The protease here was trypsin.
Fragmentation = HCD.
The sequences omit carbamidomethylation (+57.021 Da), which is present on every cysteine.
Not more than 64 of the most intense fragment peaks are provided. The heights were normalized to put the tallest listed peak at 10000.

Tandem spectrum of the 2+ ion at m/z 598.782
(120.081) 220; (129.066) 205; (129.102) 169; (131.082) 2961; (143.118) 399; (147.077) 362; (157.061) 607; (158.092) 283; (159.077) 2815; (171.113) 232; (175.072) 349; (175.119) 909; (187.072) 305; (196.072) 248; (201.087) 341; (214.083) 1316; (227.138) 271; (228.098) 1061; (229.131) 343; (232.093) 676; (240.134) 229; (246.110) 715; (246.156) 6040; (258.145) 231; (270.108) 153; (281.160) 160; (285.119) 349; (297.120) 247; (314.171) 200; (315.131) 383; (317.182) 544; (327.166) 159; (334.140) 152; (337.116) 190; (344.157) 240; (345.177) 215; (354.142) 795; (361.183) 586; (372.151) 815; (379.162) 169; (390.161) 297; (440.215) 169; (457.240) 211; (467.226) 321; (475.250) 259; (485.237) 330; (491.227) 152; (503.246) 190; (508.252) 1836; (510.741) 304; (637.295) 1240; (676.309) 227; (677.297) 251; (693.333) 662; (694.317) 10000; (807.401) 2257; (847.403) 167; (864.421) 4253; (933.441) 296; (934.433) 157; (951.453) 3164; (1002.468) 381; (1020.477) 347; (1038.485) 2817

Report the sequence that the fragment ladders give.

The precursor at m/z 598.782, charge 2+, has a neutral mass of 1195.549 Da.

y series read C-terminus first; origin at water plus a proton (19.018):
y1 175.119: +156.101 = R
y2 246.156: +71.037 = A
y3 361.183: +115.027 = maybe D
y4 508.252: +147.069 = F
y5 637.295: +129.043 = E
y6 694.317: +57.022 = G
y7 807.401: +113.084 = L/I
y8 864.421: +57.020 = G
y9 951.453: +87.032 = S
y10 1038.485: +87.032 = S
The whole peptide (MH+) lies 158.07 above the last y ion, matching possibly A + S, or G + T

We read the b series from the N-terminus, starting from a proton (1.007):
b2 159.077: +158.070 = possibly A + S, or G + T
b3 246.110: +87.033 = S
b5 390.161: +144.051 = possibly G + S
b6 503.246: +113.085 = L/I

From these steps alone: {158.070}SSGLGEF{115.027}AR. L stands for leucine or isoleucine, which have the same mass.

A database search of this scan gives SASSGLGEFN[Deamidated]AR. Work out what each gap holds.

SA accounts for the 158.070 gap (calc. 158.069).
N[Deamidated] accounts for the 115.027 gap (calc. 115.027).
The whole peptide comes to 1195.547 Da, against 1195.549 measured.

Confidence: 99%
Assigned peaks:
ion	m/z
Imm-F	120.08
a2	131.08
int GL-CO	143.12
int SS-CO	147.08
int SS-H2O	157.06
y1-NH3	158.09
b2	159.08
int GL	171.11
int SS	175.07
y1	175.12
int GE	187.07
int SSG-H2O	214.08
b3-H2O	228.10
y2-NH3	229.13
int SSG	232.09
int SGL-H2O	240.13
b3	246.11
y2	246.16
int SGL	258.15
b4-H2O	315.13
int GEF	334.14
y3-NH3	344.16
int SSGL	345.18
y3	361.18
b5-H2O	372.15
b5	390.16
y9-H2O^2+	467.23
a6	475.25
b6-H2O	485.24
y4-NH3	491.23
b6	503.25
y4	508.25
y10-H2O^2+	510.74
y5	637.30
y6-H2O	676.31
y6	694.32
y7	807.40
y8-NH3	847.40
y8	864.42
y9-H2O	933.44
y9-NH3	934.43
y9	951.45
y10-H2O	1020.48
y10	1038.49